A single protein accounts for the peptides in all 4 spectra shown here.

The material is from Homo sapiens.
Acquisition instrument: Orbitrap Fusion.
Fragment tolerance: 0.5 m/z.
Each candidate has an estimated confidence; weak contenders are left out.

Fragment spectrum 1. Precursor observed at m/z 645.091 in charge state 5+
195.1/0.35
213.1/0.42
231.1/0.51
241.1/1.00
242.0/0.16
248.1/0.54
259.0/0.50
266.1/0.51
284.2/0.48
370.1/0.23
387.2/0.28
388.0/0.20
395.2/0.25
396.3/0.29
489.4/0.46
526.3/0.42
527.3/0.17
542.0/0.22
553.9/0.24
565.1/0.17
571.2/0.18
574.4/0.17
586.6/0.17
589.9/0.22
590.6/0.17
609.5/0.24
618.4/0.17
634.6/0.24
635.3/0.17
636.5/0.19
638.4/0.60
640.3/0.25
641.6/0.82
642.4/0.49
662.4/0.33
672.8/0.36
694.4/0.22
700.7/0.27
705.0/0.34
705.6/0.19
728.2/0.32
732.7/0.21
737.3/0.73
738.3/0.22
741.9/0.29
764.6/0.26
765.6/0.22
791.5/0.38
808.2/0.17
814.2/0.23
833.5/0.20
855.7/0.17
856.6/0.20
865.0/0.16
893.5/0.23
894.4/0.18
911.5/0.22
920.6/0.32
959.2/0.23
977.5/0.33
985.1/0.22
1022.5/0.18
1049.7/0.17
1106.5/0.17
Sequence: EEEEEK(+8)EEEK(+8)DK(+8)GDEEEEGEEK(+8)LEEK(+8)
Confidence: 99%
Identified fragments:
195.1/0.35 "unassigned"
213.1/0.42 "unassigned"
231.1/0.51 "a2"
241.1/1.00 "b2-H2O"
242.0/0.16 "unassigned"
248.1/0.54 "unassigned"
259.0/0.50 "b2"
266.1/0.51 "unassigned"
284.2/0.48 "y2"
370.1/0.23 "b3-H2O"
387.2/0.28 "unassigned"
388.0/0.20 "unassigned"
395.2/0.25 "y3-H2O"
396.3/0.29 "unassigned"
489.4/0.46 "y8++"
526.3/0.42 "y4"
527.3/0.17 "y4 iso1"
542.0/0.22 "unassigned"
553.9/0.24 "y9++"
565.1/0.17 "unassigned"
571.2/0.18 "unassigned"
574.4/0.17 "unassigned"
586.6/0.17 "unassigned"
589.9/0.22 "unassigned"
590.6/0.17 "unassigned"
609.5/0.24 "unassigned"
618.4/0.17 "y10++"
634.6/0.24 "unassigned"
635.3/0.17 "unassigned"
636.5/0.19 "unassigned"
638.4/0.60 "unassigned"
640.3/0.25 "unassigned"
641.6/0.82 "precursor-H2O^5"
642.4/0.49 "unassigned"
662.4/0.33 "y5"
672.8/0.36 "unassigned"
694.4/0.22 "unassigned"
700.7/0.27 "unassigned"
705.0/0.34 "unassigned"
705.6/0.19 "unassigned"
728.2/0.32 "y18+++"
732.7/0.21 "unassigned"
737.3/0.73 "unassigned"
738.3/0.22 "unassigned"
741.9/0.29 "unassigned"
764.6/0.26 "unassigned"
765.6/0.22 "unassigned"
791.5/0.38 "y6"
808.2/0.17 "unassigned"
814.2/0.23 "y20+++"
833.5/0.20 "y14++"
855.7/0.17 "unassigned"
856.6/0.20 "unassigned"
865.0/0.16 "b14++"
893.5/0.23 "unassigned"
894.4/0.18 "unassigned"
911.5/0.22 "b7"
920.6/0.32 "y7"
959.2/0.23 "y16++"
977.5/0.33 "y8"
985.1/0.22 "b16-H2O++"
1022.5/0.18 "unassigned"
1049.7/0.17 "unassigned"
1106.5/0.17 "y9"

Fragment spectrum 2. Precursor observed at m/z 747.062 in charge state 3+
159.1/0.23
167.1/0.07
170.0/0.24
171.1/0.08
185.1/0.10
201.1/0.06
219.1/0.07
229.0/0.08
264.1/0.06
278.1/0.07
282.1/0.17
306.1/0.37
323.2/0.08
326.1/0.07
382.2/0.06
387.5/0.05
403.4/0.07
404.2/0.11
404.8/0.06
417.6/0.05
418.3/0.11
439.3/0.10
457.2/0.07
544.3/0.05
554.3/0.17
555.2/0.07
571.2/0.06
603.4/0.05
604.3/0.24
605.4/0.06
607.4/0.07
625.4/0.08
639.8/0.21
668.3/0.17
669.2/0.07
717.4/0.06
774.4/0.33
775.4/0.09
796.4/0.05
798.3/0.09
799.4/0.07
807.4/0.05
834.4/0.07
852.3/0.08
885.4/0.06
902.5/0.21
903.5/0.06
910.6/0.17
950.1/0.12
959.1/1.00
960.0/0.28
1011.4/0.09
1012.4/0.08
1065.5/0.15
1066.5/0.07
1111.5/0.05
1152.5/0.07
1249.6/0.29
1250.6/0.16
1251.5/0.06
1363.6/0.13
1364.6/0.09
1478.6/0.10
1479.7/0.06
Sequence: WK(+8)PPMIDNPSYQGIWK(+8)PR(+10)
Confidence: 99%
Identified fragments:
159.1/0.23 "immonium W"
167.1/0.07 "y1-H2O"
170.0/0.24 "unassigned"
171.1/0.08 "unassigned"
185.1/0.10 "y1"
201.1/0.06 "unassigned"
219.1/0.07 "unassigned"
229.0/0.08 "unassigned"
264.1/0.06 "y2-H2O"
278.1/0.07 "unassigned"
282.1/0.17 "y2"
306.1/0.37 "b2-NH3"
323.2/0.08 "b2"
326.1/0.07 "unassigned"
382.2/0.06 "unassigned"
387.5/0.05 "unassigned"
403.4/0.07 "unassigned"
404.2/0.11 "unassigned"
404.8/0.06 "unassigned"
417.6/0.05 "unassigned"
418.3/0.11 "y3"
439.3/0.10 "unassigned"
457.2/0.07 "unassigned"
544.3/0.05 "b9++"
554.3/0.17 "unassigned"
555.2/0.07 "unassigned"
571.2/0.06 "unassigned"
603.4/0.05 "unassigned"
604.3/0.24 "y4"
605.4/0.06 "y4 iso1"
607.4/0.07 "unassigned"
625.4/0.08 "y10++"
639.8/0.21 "y16+++"
668.3/0.17 "unassigned"
669.2/0.07 "unassigned"
717.4/0.06 "y5"
774.4/0.33 "y6"
775.4/0.09 "y6 iso1"
796.4/0.05 "y13++"
798.3/0.09 "unassigned"
799.4/0.07 "unassigned"
807.4/0.05 "unassigned"
834.4/0.07 "unassigned"
852.3/0.08 "unassigned"
885.4/0.06 "y7-NH3"
902.5/0.21 "y7"
903.5/0.06 "y7 iso1"
910.6/0.17 "y15++"
950.1/0.12 "y16-H2O++"
959.1/1.00 "y16++"
960.0/0.28 "unassigned"
1011.4/0.09 "unassigned"
1012.4/0.08 "unassigned"
1065.5/0.15 "y8"
1066.5/0.07 "y8 iso1"
1111.5/0.05 "unassigned"
1152.5/0.07 "y9"
1249.6/0.29 "y10"
1250.6/0.16 "y10 iso1"
1251.5/0.06 "unassigned"
1363.6/0.13 "y11"
1364.6/0.09 "y11 iso1"
1478.6/0.10 "y12"
1479.7/0.06 "y12 iso1"

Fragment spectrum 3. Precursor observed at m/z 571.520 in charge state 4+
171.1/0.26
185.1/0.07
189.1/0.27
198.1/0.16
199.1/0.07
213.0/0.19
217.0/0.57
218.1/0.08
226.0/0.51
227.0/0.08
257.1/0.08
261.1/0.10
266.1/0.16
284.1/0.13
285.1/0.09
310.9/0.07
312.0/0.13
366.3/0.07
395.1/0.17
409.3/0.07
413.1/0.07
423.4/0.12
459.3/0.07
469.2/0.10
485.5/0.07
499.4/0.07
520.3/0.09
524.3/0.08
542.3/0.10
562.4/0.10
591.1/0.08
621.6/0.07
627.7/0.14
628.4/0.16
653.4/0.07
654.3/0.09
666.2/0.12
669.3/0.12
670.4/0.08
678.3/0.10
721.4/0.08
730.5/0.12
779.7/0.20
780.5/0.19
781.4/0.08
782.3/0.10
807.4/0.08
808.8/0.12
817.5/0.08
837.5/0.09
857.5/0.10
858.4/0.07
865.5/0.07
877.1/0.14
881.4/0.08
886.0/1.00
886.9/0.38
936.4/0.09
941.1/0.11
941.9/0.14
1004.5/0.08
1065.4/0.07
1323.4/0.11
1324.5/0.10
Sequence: TDAPQPDVK(+8)EEEEEK(+8)EEEK(+8)
Confidence: 99%
Identified fragments:
171.1/0.26 "unassigned"
185.1/0.07 "unassigned"
189.1/0.27 "a2"
198.1/0.16 "unassigned"
199.1/0.07 "unassigned"
213.0/0.19 "unassigned"
217.0/0.57 "b2"
218.1/0.08 "unassigned"
226.0/0.51 "unassigned"
227.0/0.08 "unassigned"
257.1/0.08 "unassigned"
261.1/0.10 "unassigned"
266.1/0.16 "y2-H2O"
284.1/0.13 "y2"
285.1/0.09 "unassigned"
310.9/0.07 "unassigned"
312.0/0.13 "unassigned"
366.3/0.07 "unassigned"
395.1/0.17 "y3-H2O"
409.3/0.07 "unassigned"
413.1/0.07 "y3"
423.4/0.12 "unassigned"
459.3/0.07 "unassigned"
469.2/0.10 "unassigned"
485.5/0.07 "unassigned"
499.4/0.07 "unassigned"
520.3/0.09 "y12+++"
524.3/0.08 "unassigned"
542.3/0.10 "y4"
562.4/0.10 "unassigned"
591.1/0.08 "y14+++"
621.6/0.07 "unassigned"
627.7/0.14 "unassigned"
628.4/0.16 "unassigned"
653.4/0.07 "y10-H2O++"
654.3/0.09 "unassigned"
666.2/0.12 "unassigned"
669.3/0.12 "unassigned"
670.4/0.08 "unassigned"
678.3/0.10 "y5"
721.4/0.08 "y11-H2O++"
730.5/0.12 "y11++"
779.7/0.20 "y12++"
780.5/0.19 "unassigned"
781.4/0.08 "unassigned"
782.3/0.10 "unassigned"
807.4/0.08 "y6"
808.8/0.12 "unassigned"
817.5/0.08 "unassigned"
837.5/0.09 "y13++"
857.5/0.10 "unassigned"
858.4/0.07 "unassigned"
865.5/0.07 "unassigned"
877.1/0.14 "unassigned"
881.4/0.08 "unassigned"
886.0/1.00 "y14++"
886.9/0.38 "unassigned"
936.4/0.09 "y7"
941.1/0.11 "y15-H2O++"
941.9/0.14 "unassigned"
1004.5/0.08 "unassigned"
1065.4/0.07 "y8"
1323.4/0.11 "y10"
1324.5/0.10 "y10 iso1"

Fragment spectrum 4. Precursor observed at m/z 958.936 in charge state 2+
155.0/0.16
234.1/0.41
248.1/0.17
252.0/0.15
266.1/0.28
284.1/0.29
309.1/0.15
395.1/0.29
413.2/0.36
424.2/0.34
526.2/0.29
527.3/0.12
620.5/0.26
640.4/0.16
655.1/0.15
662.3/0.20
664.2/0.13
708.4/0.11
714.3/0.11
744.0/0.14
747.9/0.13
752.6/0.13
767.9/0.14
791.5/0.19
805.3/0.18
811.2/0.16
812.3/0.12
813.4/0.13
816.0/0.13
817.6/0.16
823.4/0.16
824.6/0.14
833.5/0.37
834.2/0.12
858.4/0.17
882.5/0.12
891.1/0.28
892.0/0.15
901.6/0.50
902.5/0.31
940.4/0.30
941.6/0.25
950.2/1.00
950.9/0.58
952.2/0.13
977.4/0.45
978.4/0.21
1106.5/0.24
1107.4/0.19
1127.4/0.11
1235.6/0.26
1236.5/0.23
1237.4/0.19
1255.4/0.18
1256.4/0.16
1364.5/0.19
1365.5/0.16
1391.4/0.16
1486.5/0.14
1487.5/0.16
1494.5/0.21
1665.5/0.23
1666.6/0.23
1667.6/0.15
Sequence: DK(+8)GDEEEEGEEK(+8)LEEK(+8)
Confidence: 99%
Identified fragments:
155.0/0.16 "y1"
234.1/0.41 "b2-H2O"
248.1/0.17 "unassigned"
252.0/0.15 "b2"
266.1/0.28 "y2-H2O"
284.1/0.29 "y2"
309.1/0.15 "b3"
395.1/0.29 "y3-H2O"
413.2/0.36 "y3"
424.2/0.34 "b4"
526.2/0.29 "y4"
527.3/0.12 "y4 iso1"
620.5/0.26 "unassigned"
640.4/0.16 "unassigned"
655.1/0.15 "unassigned"
662.3/0.20 "y5"
664.2/0.13 "b6-H2O"
708.4/0.11 "unassigned"
714.3/0.11 "unassigned"
744.0/0.14 "unassigned"
747.9/0.13 "unassigned"
752.6/0.13 "unassigned"
767.9/0.14 "unassigned"
791.5/0.19 "y6"
805.3/0.18 "y13++"
811.2/0.16 "b7"
812.3/0.12 "unassigned"
813.4/0.13 "unassigned"
816.0/0.13 "unassigned"
817.6/0.16 "unassigned"
823.4/0.16 "unassigned"
824.6/0.14 "unassigned"
833.5/0.37 "y14++"
834.2/0.12 "unassigned"
858.4/0.17 "unassigned"
882.5/0.12 "unassigned"
891.1/0.28 "unassigned"
892.0/0.15 "unassigned"
901.6/0.50 "y15++"
902.5/0.31 "unassigned"
940.4/0.30 "b8"
941.6/0.25 "unassigned"
950.2/1.00 "precursor-H2O++"
950.9/0.58 "precursor-NH3++"
952.2/0.13 "unassigned"
977.4/0.45 "y8"
978.4/0.21 "y8 iso1"
1106.5/0.24 "y9"
1107.4/0.19 "y9 iso1"
1127.4/0.11 "unassigned"
1235.6/0.26 "y10"
1236.5/0.23 "y10 iso1"
1237.4/0.19 "unassigned"
1255.4/0.18 "b11"
1256.4/0.16 "b11 iso1"
1364.5/0.19 "y11"
1365.5/0.16 "y11 iso1"
1391.4/0.16 "b12"
1486.5/0.14 "b13-H2O"
1487.5/0.16 "b13-NH3"
1494.5/0.21 "unassigned"
1665.5/0.23 "unassigned"
1666.6/0.23 "unassigned"
1667.6/0.15 "unassigned"

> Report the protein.
Calnexin (CANX, P27824).

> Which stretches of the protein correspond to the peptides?
WKPPMIDNPSYQGIWKPR (383-400), TDAPQPDVKEEEEEKEEEK (517-535), EEEEEKEEEKDKGDEEEEGEEKLEEK (526-551), DKGDEEEEGEEKLEEK (536-551).

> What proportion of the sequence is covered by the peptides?
covered=53; length=592 residues; coverage=9%